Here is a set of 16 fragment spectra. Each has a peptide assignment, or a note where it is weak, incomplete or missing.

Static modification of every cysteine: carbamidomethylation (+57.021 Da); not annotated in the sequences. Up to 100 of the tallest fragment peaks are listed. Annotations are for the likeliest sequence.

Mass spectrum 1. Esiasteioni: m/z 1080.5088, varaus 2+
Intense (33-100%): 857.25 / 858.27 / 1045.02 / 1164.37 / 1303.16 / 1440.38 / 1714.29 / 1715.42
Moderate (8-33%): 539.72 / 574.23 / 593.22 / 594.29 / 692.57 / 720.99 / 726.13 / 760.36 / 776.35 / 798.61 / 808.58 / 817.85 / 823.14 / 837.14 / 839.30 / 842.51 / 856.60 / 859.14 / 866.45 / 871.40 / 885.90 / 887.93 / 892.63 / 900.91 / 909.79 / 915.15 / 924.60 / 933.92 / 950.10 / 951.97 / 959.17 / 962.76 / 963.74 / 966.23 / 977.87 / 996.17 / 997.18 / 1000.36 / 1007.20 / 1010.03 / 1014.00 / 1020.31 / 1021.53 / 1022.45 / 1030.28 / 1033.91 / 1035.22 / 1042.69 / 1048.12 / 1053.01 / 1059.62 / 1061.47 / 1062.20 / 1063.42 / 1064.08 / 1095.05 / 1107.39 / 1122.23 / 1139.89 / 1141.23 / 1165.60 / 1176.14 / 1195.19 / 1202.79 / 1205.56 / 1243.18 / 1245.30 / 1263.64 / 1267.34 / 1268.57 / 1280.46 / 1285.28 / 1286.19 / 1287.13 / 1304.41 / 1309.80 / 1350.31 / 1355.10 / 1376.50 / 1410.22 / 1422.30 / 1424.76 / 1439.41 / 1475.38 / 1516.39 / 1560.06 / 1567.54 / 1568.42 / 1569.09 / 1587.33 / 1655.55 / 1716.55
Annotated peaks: {"y9": 857.25, "y9 13C": 858.27, "b11": 1303.16, "y12": 1164.37, "b9-H2O": 1035.22, "b11-H2O": 1285.28, "y10": 1020.31, "b8": 996.17, "y15": 1567.54, "y19^2+": 1000.36, "y11": 1107.39, "y14": 1439.41, "b10-H2O": 1122.23, "b15-H2O": 1655.55, "y6": 574.23, "b11-H2O 13C": 1286.19, "y9-H2O": 839.30, "b6": 720.99, "y8": 760.36}
Peptide matches: {"CTAIFQCDGSYPSVSGAVLK": "99%"}
Chemical formula: C93H146N24O31S2

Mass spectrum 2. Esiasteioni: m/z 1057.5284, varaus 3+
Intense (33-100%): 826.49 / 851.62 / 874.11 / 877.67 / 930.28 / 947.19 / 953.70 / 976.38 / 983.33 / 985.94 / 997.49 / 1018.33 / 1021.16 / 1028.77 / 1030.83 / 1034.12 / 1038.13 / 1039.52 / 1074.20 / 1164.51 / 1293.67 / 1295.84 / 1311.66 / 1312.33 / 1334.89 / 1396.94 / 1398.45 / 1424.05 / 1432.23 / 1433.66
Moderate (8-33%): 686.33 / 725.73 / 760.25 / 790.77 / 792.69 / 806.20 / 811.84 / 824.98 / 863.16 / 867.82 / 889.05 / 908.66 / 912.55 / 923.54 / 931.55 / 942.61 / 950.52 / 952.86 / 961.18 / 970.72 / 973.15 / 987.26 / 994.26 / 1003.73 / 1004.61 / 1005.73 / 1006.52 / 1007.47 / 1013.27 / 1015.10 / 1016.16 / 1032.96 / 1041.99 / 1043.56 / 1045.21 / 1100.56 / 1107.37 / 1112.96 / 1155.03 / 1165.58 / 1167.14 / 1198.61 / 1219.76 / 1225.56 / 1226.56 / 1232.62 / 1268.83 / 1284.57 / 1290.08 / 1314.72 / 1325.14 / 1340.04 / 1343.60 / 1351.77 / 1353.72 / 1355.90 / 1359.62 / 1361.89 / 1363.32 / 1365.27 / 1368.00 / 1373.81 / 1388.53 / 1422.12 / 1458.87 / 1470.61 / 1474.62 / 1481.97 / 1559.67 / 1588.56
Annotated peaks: {"y11": 1164.51, "b27^2+": 1396.94, "y12": 1311.66, "b18^2+": 930.28, "b28^2+": 1432.23, "y9": 1006.52, "y24^2+": 1290.08, "y23^2+": 1232.62, "y9 13C": 1007.47, "b19^2+": 1003.73, "y11 13C": 1165.58, "y10": 1107.37}
Peptide matches: {"GGYIISDNSTGNKPDLIIFGTGSELEIACK picked at isotope +1": "90%"}
Chemical formula: C138H221N35O48S | Protein match: transketolase (KP509_07G039000, A0A8T2UDM8)

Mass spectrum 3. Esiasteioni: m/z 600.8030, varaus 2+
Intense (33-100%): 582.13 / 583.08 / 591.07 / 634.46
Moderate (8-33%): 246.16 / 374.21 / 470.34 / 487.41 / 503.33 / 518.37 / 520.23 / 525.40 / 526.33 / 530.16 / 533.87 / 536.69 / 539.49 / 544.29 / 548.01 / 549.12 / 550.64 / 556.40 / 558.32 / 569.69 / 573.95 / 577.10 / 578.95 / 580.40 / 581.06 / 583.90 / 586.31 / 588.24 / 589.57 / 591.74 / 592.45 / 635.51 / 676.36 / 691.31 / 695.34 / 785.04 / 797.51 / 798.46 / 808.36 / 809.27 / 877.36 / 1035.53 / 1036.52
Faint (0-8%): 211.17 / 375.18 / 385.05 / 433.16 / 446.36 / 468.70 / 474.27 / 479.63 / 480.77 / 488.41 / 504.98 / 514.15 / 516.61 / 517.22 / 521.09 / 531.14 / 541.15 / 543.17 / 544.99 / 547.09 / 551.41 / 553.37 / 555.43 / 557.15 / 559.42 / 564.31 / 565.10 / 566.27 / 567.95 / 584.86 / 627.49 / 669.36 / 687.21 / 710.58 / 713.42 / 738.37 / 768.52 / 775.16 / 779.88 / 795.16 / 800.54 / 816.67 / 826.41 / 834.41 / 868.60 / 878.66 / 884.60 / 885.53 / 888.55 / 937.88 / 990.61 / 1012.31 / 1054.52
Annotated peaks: {"y5": 634.46, "prec-H2O^2+": 591.07, "b9-H2O": 1035.53, "b7-H2O": 808.36, "y3": 374.21, "y4": 487.41, "y5 13C": 635.51, "y2": 246.16, "y4-NH3": 470.34, "y6": 797.51, "b6-H2O": 695.34, "b7": 826.41, "b6": 713.42, "b4-H2O": 385.05, "y4 13C": 488.41, "y7": 884.60}
Peptide matches: {"EADSYFLQVK picked at isotope +1": "99%"}
Chemical formula: C55H82N12O18 | Protein match: Peptidase A1 domain-containing protein (KP509_15G064100, A0A8T2T7Y9)

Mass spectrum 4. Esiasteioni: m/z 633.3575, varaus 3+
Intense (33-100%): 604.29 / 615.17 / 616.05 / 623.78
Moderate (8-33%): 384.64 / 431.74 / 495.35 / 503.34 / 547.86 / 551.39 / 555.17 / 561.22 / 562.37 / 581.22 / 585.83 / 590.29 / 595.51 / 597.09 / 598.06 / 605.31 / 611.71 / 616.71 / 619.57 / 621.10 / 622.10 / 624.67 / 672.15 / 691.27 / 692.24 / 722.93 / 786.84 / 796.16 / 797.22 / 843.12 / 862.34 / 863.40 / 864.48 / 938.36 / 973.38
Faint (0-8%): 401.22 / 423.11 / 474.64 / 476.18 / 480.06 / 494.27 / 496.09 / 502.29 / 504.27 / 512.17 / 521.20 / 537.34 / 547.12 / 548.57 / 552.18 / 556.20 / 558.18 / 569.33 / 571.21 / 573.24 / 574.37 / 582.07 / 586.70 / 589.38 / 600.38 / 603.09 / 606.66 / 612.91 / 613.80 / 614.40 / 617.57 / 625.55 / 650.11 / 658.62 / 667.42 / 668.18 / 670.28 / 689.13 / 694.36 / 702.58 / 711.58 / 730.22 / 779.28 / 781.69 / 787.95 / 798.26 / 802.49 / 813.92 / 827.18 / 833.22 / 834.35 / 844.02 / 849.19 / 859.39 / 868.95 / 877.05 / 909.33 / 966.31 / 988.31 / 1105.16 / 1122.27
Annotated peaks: {"y12^2+": 604.29, "b15^2+": 722.93, "b7": 691.27, "y5": 555.17, "y12-H2O^2+": 595.51, "b5 or b11^2+": 495.35, "b16^2+": 786.84, "b7 13C": 692.24, "y5 13C": 556.20}
Peptide matches: {"AGRPIPVPGSGLQITQLGH": "99%"}
Chemical formula: C84H140N26O24 | Protein match: NAD-dependent epimerase/dehydratase domain-containing protein (KP509_11G048000, A0A8T2TU57)

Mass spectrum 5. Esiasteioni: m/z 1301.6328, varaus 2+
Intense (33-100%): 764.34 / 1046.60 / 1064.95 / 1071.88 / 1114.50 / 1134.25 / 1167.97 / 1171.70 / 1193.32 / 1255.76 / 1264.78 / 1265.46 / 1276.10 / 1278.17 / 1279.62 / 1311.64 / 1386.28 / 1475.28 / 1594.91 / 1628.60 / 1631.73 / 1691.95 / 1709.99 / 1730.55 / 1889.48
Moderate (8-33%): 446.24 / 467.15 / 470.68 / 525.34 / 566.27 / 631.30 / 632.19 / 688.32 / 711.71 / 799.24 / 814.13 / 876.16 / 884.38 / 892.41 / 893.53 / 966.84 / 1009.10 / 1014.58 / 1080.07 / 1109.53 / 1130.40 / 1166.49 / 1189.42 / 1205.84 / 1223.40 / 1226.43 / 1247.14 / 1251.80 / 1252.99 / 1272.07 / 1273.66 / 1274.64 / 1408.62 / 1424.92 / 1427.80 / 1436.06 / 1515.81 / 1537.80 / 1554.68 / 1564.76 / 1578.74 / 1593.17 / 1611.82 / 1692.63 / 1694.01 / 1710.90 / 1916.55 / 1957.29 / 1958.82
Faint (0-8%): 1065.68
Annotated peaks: {"y7": 764.34, "b15": 1709.99, "b15-H2O": 1691.95, "y11": 1193.32, "y8": 892.41, "b6": 631.30, "b13": 1537.80, "b10": 1166.49, "y8 13C": 893.53, "b15 13C": 1710.90, "b12": 1408.62}
Peptide matches: {"LAYVALDYEQELETAQNSSSLEK picked at isotope +1": "85%"}
Chemical formula: C113H177N27O43 | Protein match: Actin (KP509_27G034800, A0A8T2RGX7)

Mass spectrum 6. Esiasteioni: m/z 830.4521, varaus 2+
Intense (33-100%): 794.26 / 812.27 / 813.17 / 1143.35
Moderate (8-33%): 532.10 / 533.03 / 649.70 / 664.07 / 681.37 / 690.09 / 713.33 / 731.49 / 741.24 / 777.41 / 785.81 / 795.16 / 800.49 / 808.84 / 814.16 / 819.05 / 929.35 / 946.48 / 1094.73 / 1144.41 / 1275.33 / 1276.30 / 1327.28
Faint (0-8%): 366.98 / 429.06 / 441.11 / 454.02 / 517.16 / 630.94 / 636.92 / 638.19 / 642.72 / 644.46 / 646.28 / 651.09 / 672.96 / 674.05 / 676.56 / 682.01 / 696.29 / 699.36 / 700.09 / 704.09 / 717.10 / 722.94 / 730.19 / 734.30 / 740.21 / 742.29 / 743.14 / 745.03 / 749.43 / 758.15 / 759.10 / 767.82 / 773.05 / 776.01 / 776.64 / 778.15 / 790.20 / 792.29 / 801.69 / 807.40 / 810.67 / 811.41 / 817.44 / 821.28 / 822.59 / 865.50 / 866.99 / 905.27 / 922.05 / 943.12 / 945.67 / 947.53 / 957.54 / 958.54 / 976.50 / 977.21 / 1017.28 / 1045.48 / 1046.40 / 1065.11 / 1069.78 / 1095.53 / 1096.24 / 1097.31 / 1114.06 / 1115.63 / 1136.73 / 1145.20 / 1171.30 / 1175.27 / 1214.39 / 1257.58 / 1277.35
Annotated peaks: {"y7": 812.27, "y10": 1143.35, "y7 13C": 813.17, "y10 13C": 1144.41, "b9": 946.48, "y6": 713.33, "y14-H2O^2+": 777.41, "y12^2+": 664.07, "b9 13C": 947.53, "b12": 1257.58, "b7-H2O": 758.15}
Peptide matches: {"SIMLAPYAVDPVLNR picked at isotope +1": "99%"}
Chemical formula: C75H123N19O21S | Protein match: Tetratricopeptide repeat protein (KP509_10G022100, A0A8T2TXD6)

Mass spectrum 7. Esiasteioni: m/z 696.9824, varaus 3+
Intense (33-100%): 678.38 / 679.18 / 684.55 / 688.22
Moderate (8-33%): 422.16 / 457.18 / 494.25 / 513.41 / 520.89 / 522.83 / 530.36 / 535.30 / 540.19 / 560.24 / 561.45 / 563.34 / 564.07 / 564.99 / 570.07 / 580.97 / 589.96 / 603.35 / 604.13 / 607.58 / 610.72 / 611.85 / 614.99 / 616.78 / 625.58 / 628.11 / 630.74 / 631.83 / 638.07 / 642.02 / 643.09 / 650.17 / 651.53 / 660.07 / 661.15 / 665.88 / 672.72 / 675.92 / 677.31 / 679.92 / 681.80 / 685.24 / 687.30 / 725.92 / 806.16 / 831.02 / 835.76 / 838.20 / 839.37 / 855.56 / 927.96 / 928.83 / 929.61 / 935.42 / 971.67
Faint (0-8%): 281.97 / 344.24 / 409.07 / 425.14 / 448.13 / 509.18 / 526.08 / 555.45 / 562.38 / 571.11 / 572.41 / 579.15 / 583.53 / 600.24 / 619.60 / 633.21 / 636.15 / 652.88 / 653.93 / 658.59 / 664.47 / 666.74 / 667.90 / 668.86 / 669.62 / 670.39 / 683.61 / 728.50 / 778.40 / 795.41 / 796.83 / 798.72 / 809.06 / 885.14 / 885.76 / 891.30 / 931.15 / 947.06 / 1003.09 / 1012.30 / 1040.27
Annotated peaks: {"b6": 684.55, "b19^2+": 927.96, "y6": 561.45, "b4-H2O": 494.25, "b20^2+ or y20-H2O^2+": 971.67, "y6 13C": 562.38}
Peptide matches: {"QYYGTAASASSYGGYGGNVSK picked at isotope +1": "45%"}

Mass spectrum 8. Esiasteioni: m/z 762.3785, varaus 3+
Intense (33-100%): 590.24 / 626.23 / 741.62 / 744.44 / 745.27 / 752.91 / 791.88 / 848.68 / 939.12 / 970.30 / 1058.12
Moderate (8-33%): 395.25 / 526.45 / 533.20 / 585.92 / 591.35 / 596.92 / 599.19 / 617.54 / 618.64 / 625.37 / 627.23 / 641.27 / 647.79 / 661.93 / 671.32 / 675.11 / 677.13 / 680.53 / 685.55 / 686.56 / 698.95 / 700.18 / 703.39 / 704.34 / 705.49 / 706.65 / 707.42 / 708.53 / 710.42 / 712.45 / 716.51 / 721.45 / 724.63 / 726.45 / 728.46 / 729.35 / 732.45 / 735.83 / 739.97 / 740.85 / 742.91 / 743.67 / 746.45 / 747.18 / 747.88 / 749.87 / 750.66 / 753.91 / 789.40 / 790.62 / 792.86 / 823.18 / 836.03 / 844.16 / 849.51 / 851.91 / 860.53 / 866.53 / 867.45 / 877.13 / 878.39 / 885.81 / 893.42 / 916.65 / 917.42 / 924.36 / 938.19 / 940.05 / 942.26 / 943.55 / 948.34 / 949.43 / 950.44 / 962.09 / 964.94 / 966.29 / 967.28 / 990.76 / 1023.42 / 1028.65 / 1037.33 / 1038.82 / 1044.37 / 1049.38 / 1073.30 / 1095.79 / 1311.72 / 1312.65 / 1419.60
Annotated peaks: {"y6": 590.24, "b14^2+": 791.88, "b15^2+": 848.68, "y19^2+": 1058.12, "y13^2+": 741.62, "b13^2+": 710.42, "y17^2+": 966.29, "y16^2+": 916.65, "b16^2+": 877.13, "y6 13C": 591.35, "y7": 703.39, "y5": 533.20, "b13": 1419.60, "y8": 866.53}
Peptide matches: {"AVALVDSFNHSDYYLGSTLGR": "90%"}
Chemical formula: C102H153N27O33

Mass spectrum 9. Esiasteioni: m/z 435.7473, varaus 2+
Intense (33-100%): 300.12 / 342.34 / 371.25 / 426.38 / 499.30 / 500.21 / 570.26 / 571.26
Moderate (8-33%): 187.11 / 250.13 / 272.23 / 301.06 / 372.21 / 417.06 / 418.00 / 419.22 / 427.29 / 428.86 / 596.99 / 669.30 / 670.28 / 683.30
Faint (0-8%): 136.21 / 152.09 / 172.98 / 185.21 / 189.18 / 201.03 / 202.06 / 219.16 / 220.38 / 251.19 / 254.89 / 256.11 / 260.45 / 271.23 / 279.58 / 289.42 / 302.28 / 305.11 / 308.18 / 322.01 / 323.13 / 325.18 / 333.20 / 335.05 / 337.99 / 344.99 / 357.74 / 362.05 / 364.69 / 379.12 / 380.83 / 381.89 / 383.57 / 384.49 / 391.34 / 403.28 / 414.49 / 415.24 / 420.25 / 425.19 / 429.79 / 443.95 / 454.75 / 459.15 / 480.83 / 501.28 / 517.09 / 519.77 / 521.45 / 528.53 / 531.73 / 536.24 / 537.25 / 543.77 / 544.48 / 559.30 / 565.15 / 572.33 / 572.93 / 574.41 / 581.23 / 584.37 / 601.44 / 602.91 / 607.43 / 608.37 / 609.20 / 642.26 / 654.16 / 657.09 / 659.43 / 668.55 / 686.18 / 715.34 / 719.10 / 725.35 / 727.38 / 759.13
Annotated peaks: no assignments
Peptide matches: no reliable match

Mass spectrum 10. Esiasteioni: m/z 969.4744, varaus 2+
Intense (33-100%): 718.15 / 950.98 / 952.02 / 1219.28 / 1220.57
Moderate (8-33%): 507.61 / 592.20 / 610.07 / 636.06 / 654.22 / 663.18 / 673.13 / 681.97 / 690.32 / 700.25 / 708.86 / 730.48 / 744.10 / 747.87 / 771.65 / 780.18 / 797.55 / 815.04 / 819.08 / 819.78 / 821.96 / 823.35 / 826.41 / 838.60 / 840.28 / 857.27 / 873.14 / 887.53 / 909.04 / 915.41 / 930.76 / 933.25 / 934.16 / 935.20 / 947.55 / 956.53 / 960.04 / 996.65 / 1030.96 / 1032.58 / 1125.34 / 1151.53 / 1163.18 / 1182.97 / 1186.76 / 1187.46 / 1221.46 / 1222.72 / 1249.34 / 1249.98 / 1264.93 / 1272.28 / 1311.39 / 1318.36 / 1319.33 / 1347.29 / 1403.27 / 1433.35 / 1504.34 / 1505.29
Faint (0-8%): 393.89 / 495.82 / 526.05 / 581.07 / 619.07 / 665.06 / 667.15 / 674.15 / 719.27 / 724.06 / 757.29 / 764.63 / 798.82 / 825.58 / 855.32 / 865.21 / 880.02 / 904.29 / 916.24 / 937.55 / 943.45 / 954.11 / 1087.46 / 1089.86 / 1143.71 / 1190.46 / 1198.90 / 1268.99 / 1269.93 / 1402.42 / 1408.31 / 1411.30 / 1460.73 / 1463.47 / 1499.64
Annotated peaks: {"y10": 1219.28, "b6": 718.15, "b7": 815.04, "y11": 1318.36, "y11 13C": 1319.33, "b12": 1433.35, "y10^2+": 610.07, "y12": 1504.34, "y12 13C": 1505.29, "y6": 780.18, "y7": 909.04, "b6 13C": 719.27, "b5": 619.07, "y5": 667.15}
Peptide matches: {"DM(ox)GIWVPVNEIYIDEK picked at isotope +1": "98%"}
Chemical formula: C88H133N19O28S | Protein match: Uncharacterized protein (KP509_13G068900, A0A8T2TGH0)

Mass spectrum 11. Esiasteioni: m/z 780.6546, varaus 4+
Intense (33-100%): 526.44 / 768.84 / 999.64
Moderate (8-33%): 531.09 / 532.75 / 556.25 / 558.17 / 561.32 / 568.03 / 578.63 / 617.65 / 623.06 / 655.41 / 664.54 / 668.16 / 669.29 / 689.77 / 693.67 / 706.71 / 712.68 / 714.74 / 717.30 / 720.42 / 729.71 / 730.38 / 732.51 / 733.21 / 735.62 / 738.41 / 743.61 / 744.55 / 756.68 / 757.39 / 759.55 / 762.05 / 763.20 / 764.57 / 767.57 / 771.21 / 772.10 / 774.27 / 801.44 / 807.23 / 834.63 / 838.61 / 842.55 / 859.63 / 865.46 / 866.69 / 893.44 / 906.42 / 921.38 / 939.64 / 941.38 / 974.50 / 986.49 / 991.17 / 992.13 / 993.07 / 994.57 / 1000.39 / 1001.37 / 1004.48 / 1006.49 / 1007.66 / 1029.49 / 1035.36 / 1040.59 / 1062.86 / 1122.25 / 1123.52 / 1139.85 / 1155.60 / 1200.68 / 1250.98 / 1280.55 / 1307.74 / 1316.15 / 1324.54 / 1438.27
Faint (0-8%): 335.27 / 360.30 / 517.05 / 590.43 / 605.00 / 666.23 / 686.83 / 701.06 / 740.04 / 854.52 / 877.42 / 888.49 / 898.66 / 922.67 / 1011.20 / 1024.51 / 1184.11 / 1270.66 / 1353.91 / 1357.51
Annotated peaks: {"y17^2+": 999.64, "b10^2+": 526.44, "y8": 992.13, "b8-NH3": 807.23, "b6": 668.16, "b18^2+": 941.38, "y8 13C": 993.07, "y15^2+": 893.44, "y7": 877.42}
Peptide matches: {"SLEKPLVGNLAPDFEAEAVFDQEFINVK": "99%"}
Chemical formula: C143H219N33O45 | Protein match: thioredoxin-dependent peroxiredoxin (KP509_26G053500, A0A8T2RKZ8)

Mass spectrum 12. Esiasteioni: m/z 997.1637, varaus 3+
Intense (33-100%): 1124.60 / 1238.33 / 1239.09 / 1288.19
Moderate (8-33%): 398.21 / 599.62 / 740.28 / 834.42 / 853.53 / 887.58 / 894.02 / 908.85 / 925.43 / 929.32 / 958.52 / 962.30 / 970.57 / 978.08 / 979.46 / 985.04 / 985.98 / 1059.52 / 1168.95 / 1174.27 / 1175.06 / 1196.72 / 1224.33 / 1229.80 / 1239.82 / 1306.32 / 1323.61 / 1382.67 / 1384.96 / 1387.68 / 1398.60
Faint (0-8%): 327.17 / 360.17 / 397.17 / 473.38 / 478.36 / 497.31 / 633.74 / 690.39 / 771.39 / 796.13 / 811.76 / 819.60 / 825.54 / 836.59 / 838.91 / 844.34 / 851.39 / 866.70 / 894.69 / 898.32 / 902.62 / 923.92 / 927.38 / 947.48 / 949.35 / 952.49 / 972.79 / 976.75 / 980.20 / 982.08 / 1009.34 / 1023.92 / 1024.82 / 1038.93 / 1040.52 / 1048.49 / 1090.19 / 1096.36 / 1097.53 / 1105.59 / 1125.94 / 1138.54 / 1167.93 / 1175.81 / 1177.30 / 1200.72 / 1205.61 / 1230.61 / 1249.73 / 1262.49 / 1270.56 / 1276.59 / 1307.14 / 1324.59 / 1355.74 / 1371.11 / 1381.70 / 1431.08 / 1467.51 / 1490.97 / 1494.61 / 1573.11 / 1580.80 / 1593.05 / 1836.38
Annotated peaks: {"y22^2+": 1238.33, "y20^2+": 1124.60, "y23^2+": 1288.19, "y21^2+": 1174.27, "y25^2+": 1387.68, "y24^2+": 1323.61, "y25^3+": 925.43, "y19^2+": 1059.52, "b4-NH3": 398.21, "b22-H2O^2+ or b22-NH3^2+": 1168.95, "y22-H2O^2+": 1229.80, "b13": 1398.60, "y16-H2O^2+ or y16-NH3^2+": 908.85, "b16-H2O^2+": 834.42, "y13^2+": 740.28, "b3-NH3": 327.17, "y9": 1096.36, "b5-NH3": 497.31, "b9-NH3": 927.38, "y8": 1009.34, "b18^2+": 947.48, "b4-H2O": 397.17, "b15-H2O": 1580.80, "b11-H2O": 1138.54, "b20^2+": 1048.49, "y3": 360.17, "y4": 473.38}
Peptide matches: {"QSQAVQ(deam)VMAVIEILSSHASDEEYLGQR": "70%", "QSQAVQVMAVIEILSSHASDEEYLGQR picked at isotope +1": "20%"}
Deamidation and a 13C precursor both add about 1 Da.
Protein match: Lipoxygenase (KP509_04G085100, A0A8T2UYV8)

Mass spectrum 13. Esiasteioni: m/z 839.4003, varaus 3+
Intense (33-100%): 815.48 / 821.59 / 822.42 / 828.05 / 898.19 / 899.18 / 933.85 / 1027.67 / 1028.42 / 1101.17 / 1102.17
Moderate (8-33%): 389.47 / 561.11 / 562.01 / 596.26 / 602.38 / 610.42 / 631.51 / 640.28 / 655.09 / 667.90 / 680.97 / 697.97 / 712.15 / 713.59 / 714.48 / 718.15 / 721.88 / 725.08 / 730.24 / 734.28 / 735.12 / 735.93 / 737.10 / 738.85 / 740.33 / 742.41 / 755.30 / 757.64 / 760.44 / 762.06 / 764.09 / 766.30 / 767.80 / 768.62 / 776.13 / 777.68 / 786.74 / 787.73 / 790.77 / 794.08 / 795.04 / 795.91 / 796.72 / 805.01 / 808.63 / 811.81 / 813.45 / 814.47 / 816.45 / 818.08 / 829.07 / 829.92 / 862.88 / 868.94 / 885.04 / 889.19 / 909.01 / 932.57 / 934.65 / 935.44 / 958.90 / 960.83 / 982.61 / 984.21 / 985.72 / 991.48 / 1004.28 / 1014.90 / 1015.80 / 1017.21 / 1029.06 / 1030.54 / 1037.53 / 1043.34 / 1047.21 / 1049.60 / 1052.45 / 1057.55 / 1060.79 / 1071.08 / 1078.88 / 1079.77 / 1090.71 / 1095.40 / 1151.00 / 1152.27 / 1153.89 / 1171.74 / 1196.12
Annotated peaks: {"y16^2+": 898.19, "y17^2+": 933.85, "y19^2+": 1027.67, "y7": 815.48, "y20^2+": 1101.17, "y18^2+": 984.21, "y5": 602.38, "y7 13C": 816.45, "y13^2+": 737.10, "b15^2+": 795.04, "b13^2+": 680.97, "b22^2+": 1171.74, "y9": 1057.55, "y14^2+": 794.08}
Peptide matches: {"SEVFSTAADNQTSVEINVLQGER and a sodium ion in place of a proton (+21.982 Da), position not fixed by the fragments": "90%"}

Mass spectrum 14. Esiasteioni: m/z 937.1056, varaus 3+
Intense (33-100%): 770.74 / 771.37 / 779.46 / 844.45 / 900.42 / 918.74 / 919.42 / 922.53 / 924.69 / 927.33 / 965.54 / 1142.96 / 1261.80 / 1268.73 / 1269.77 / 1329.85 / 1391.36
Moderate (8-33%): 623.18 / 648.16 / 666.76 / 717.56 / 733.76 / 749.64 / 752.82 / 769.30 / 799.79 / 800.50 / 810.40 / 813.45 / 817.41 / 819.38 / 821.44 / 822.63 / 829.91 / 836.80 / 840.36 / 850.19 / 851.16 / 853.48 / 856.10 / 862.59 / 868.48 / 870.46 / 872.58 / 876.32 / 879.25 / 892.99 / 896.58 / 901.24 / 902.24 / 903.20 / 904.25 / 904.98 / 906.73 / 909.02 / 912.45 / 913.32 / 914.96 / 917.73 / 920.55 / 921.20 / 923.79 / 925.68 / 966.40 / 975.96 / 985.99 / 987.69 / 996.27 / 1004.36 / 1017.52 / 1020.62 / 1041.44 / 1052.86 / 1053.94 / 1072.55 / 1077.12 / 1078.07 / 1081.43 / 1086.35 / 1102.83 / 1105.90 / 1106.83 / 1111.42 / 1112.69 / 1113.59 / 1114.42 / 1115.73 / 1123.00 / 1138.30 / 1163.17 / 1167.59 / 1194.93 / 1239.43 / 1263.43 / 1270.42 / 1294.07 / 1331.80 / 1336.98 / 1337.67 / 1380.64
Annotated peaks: {"b11": 1268.73, "b14^2+ or y13^2+": 770.74, "y7": 927.33, "y14^2+": 821.44, "b10": 1167.59, "y6": 840.36, "y17^2+": 996.27, "b20^2+": 1115.73, "b7-H2O": 800.50}
Peptide matches: {"FASLVYHYSVTPSSDNLSCTM(ox)VWK picked at isotope +1": "25%"}

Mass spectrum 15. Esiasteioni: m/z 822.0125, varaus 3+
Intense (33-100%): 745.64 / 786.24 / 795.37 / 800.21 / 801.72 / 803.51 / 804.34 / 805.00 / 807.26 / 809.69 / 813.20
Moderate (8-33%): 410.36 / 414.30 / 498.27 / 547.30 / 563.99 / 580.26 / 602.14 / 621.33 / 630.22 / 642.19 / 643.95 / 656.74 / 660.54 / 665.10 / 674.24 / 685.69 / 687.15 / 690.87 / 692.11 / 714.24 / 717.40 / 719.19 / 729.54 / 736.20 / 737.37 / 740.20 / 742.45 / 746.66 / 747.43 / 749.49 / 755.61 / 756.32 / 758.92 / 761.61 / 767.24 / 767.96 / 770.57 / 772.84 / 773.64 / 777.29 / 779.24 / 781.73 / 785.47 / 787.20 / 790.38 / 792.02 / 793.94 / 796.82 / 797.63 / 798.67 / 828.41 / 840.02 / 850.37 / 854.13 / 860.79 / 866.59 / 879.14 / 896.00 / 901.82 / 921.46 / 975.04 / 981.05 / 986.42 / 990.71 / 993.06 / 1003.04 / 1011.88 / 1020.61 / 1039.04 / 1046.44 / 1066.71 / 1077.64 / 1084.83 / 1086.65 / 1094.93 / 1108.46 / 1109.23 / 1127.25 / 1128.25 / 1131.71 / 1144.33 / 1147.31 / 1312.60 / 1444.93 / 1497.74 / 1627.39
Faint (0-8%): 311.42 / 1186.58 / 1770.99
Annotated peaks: no assignments
Peptide matches: no peptide assigned

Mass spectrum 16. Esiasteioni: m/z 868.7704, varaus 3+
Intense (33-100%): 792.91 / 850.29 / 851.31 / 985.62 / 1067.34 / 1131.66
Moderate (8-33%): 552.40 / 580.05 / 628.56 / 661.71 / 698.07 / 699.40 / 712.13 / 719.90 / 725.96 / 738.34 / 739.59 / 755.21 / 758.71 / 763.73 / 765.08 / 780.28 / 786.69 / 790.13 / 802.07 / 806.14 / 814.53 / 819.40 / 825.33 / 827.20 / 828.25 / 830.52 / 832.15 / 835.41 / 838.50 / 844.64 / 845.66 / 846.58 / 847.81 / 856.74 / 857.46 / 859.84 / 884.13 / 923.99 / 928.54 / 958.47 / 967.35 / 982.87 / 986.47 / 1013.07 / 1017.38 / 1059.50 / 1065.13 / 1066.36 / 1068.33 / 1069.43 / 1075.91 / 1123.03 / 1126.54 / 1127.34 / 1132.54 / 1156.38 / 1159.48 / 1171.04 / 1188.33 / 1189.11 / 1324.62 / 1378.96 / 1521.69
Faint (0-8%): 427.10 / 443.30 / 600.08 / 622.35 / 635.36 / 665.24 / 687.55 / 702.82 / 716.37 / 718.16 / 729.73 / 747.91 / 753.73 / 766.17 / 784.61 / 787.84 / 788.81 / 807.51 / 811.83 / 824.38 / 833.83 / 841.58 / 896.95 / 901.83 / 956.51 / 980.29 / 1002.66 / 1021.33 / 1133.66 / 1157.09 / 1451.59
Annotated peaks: {"y19^2+": 1067.34, "y18^2+": 985.62, "y20^2+": 1131.66, "y21^2+": 1188.33, "y12^2+": 661.71, "b8": 967.35, "y11^2+": 580.05, "y13^2+": 712.13, "y14": 1521.69, "y15^2+": 819.40, "b7": 838.50, "a4": 443.30}
Peptide matches: {"DILEYGM(ox)EDVTYLRPGPVGGIHR picked at isotope +1": "99%"}
Chemical formula: C115H179N31O36S | Protein match: Phosphatidylethanolamine-binding protein (KP509_02G097300, A0A8T2VH50)

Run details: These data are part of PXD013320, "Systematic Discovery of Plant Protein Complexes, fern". The sample originates from Ceratopteris richardii. Digestion: trypsin. The instrument used was Orbitrap Fusion. MS2 resolution: low (0.5 m/z tolerance).